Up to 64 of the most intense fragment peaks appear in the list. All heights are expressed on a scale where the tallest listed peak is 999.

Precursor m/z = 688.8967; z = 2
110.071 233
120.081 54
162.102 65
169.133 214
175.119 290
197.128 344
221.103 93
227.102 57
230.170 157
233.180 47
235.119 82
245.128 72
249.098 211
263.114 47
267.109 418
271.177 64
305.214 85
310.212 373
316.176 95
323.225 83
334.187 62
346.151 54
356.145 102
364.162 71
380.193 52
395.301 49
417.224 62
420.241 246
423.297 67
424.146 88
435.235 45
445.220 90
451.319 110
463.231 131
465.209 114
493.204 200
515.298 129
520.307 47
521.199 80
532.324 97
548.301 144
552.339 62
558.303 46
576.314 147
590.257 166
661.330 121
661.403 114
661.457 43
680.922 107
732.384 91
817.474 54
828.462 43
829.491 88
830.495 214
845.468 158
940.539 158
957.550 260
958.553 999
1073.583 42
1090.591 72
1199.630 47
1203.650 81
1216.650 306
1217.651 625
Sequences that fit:
- [+304.2071]-DQPSLPFIR 0.98
Elemental formula: C57[13C]7H102N14[15N]2O17
Calculated monoisotopic mass: 1375.7784 Da
Error: +0.3 ppm
Bonds covered: 5 of 8
Organism: Mus musculus
Observed mass: 1375.779 Da
Annotation:
mz,ion
175.119,y1
532.324,y4
829.491,y7
957.550,y8
420.241,b1
548.301,b2
732.384,b4
845.468,b5
271.177,y2-NH3
515.298,y4-NH3
520.307,a2
817.474,a5
120.081,imm. F
305.214,whole tag

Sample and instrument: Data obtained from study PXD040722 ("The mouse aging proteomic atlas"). The material is from Mus musculus. Recorded for this sample: strain: C57BL/6J; genotype: wild type; mixed in run: ages 6, 15, 24 and 30 months. Protease for the digest: trypsin. Instrument for these spectra: Orbitrap Fusion Lumos.